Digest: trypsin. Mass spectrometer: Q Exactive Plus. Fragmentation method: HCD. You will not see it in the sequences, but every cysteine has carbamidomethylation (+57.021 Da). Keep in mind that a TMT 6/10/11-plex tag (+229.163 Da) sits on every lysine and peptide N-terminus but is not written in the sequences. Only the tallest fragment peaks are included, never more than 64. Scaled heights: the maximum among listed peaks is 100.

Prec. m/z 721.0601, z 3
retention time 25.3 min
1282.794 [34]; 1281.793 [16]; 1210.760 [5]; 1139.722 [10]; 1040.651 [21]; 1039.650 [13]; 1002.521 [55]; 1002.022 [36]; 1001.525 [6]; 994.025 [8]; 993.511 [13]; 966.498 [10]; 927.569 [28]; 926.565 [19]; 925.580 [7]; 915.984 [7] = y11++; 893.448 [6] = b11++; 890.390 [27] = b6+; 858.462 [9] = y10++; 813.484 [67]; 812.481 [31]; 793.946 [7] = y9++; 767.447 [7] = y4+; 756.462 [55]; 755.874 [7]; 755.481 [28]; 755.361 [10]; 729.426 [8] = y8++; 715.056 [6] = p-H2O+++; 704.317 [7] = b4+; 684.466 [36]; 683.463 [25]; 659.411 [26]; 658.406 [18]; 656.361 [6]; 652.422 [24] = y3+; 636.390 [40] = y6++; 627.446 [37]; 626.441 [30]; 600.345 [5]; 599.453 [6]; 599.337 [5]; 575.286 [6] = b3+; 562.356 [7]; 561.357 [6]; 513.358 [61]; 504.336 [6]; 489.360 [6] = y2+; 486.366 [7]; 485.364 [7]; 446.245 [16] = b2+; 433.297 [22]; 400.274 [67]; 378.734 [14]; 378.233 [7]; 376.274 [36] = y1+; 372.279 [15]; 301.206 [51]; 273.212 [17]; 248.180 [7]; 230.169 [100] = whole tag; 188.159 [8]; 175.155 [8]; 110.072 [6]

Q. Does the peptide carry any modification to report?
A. No modifications to list.

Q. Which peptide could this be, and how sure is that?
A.
#1 TDEEADFKDYLK [0.99]

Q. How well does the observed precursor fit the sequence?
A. The calculated m/z equals 721.0592; accordingly, the error equals +1.2 ppm.

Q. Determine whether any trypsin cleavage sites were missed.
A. Missed cleavages: 1; C-terminal to K8.

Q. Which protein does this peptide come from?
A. Intersectin 2 (ITSN2, A0A8V0XUR7), residues 1367 to 1378.

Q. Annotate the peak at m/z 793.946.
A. m/z 793.946 is y9++: the last 9 residues (EADFKDYLK), charge 2+.